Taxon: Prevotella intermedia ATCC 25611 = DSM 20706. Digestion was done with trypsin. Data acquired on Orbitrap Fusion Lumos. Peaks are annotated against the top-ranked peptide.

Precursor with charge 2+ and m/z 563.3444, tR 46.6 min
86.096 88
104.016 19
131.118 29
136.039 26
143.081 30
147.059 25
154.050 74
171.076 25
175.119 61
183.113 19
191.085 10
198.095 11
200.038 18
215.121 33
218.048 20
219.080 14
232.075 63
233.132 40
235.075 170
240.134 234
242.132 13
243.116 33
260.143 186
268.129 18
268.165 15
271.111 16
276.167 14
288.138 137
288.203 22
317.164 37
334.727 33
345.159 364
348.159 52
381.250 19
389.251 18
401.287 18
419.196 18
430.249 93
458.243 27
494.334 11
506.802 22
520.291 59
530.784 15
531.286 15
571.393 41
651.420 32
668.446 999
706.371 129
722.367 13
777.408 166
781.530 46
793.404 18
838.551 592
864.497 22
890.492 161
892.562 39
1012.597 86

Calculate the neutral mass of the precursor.
Result 1124.674 Da; calc: (m/z − 1.00728) × 2.

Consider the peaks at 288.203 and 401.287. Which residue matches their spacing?
The two peaks differ by 113.084; this matches leucine or isoleucine (L/I), residue mass 113.084.

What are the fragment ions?
86.096: immonium L/I; 175.119: y1; 232.075: internal-C(+71.04)G; 260.143: a2; 268.165: internal-GLP; 288.138: b2; 288.203: y2; 317.164: a3; 334.727: y6 2+; 345.159: b3; 381.250: internal-LPGL; 401.287: y3; 430.249: a4; 458.243: b4; 494.334: internal-PGLIL; 506.802: y9 2+; 571.393: y5; 651.420: y6-NH3; 668.446: y6; 781.530: y7; 838.551: y8; 1012.597: y9

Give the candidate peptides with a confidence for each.
1. LC(+71.04)GLPGLILR (90%)

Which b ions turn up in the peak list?
b2, b3 and b4.